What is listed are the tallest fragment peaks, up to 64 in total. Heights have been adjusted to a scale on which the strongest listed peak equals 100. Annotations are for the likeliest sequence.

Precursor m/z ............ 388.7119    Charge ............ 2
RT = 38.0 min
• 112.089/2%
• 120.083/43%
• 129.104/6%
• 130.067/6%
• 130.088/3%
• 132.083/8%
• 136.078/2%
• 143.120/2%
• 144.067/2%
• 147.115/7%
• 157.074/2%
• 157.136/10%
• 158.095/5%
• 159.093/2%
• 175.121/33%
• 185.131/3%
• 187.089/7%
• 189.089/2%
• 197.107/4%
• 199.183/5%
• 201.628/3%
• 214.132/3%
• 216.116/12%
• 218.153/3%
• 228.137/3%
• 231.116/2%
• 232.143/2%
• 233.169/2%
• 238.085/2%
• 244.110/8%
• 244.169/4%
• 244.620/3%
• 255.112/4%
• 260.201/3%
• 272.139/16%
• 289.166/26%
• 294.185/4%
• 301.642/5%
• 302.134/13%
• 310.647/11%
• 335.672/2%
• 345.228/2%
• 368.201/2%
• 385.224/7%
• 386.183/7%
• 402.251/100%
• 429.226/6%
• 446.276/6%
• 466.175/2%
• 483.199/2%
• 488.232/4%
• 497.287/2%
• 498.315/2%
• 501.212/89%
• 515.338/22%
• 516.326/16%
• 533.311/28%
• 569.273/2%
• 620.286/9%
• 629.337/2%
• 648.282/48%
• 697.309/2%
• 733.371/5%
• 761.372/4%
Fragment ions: 175.121 y1, 533.311 y5, 216.116 a2, 244.110 b2, 446.276 y4, 158.095 y1-NH3, 159.093 immonium W, 345.228 y3, 232.143 y2, 112.089 immonium R-NH3
Suggested sequence: GWSTLGR
Reliability: almost certain, 98%
Modified residues: none; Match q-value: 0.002; Measured neutral mass: 775.409 Da
Likely co-fragmented peptide: GRGDDFIINR [z=3] - 214.132 b2, 289.166 y2, 386.183 b4, 402.251 y3, 501.212 b5, 515.338 y4, 648.282 b6

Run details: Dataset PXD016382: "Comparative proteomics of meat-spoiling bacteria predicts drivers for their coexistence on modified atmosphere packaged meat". Protease used: trypsin. Instrument: Q Exactive HF-X (fragmentation by HCD).